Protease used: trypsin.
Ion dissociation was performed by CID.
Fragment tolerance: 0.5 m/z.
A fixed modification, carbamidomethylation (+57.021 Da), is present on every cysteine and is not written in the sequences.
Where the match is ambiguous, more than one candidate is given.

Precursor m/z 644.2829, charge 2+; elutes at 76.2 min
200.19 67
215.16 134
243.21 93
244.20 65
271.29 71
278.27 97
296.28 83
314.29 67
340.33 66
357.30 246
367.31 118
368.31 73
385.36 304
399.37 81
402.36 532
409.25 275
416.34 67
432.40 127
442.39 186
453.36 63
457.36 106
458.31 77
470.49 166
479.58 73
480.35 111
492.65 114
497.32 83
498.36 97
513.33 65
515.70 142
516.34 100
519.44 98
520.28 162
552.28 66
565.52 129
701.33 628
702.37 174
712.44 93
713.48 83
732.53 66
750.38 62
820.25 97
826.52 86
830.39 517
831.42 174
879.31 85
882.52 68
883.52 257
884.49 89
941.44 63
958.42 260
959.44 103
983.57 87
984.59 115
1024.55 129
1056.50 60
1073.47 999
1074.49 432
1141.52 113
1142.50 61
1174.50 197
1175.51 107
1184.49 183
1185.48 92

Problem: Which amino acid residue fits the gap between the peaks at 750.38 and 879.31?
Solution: The gap amounts to 128.93; the matching residue is glutamate (E) at residue mass 129.04.

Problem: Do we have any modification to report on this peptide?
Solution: No modification to report.

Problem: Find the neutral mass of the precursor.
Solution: The neutral mass is 1286.551 Da, from (m/z − 1.00728) × 2.

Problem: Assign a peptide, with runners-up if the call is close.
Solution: LTDQEYEMMK
Reliability: almost certain
Close rivals: none in contention

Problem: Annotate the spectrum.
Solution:
278.27: y(2) +MK
409.25: y(3) +M
701.33: y(5) +YE
830.39: y(6) +E
958.42: y(7) +Q
1073.47: y(8) +D
1174.50: y(9) +T
215.16: b(2) +LT
750.38: b(6)
879.31: b(7) +E
1141.52: b(9) +MM
520.28: y(4)-H2O
941.44: y(7)-NH3
1056.50: y(8)-NH3
702.37: y(5) 13C
831.42: y(6) 13C
959.44: y(7) 13C
1074.49: y(8) 13C
1142.50: b(9) 13C
1175.51: y(9) 13C